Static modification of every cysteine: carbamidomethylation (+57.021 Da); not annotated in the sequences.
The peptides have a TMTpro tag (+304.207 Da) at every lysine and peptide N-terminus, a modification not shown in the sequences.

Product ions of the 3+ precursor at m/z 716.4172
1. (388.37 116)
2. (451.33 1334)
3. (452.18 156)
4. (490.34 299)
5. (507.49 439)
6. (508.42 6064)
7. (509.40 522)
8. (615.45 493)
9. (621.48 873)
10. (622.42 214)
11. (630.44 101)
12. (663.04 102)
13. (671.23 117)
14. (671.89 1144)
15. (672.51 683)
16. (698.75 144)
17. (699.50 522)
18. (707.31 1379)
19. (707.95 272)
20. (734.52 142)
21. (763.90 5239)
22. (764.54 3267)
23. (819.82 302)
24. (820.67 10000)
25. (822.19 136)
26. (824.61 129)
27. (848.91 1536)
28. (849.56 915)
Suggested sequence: YLNEFEELAILGK (90%)
Chemical formula: C88[13C]14H161N17[15N]4O28 | Calculated monoisotopic mass: 2146.2171 Da | Precursor mass error: +5.9 ppm | Bond coverage: 6 of 12 | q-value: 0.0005 | Protein: Eukaryotic translation initiation factor 2-alpha kinase 1 (EIF2AK1, Q9BQI3) | Location: 163-175 | Organism: Homo sapiens | Precursor neutral mass: 2146.230 Da | Order not fixed by the main ion series: Y1-E7
Peak assignments: 451.33: y1+; 452.18: y1+ isotope; 490.34: y2-H2O+; 508.42: y2+; 509.40: y2+ isotope; 615.45: b7++; 621.48: y3+; 622.42: y3+ isotope; 671.89: b8++; 707.31: b9++; 763.90: b10++; 820.67: b11++; 848.91: b12++

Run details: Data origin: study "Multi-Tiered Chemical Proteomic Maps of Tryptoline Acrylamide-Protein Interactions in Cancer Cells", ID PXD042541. The sample material stems from Homo sapiens. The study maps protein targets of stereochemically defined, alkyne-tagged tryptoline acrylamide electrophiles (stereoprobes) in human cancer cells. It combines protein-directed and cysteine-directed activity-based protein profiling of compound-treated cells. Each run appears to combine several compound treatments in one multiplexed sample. Conditions of this sample: strain: Ramos; material: cells. Proteins were cut into peptides with trypsin. Fragment ions were generated by CID. Fragment tolerance: 0.5 m/z.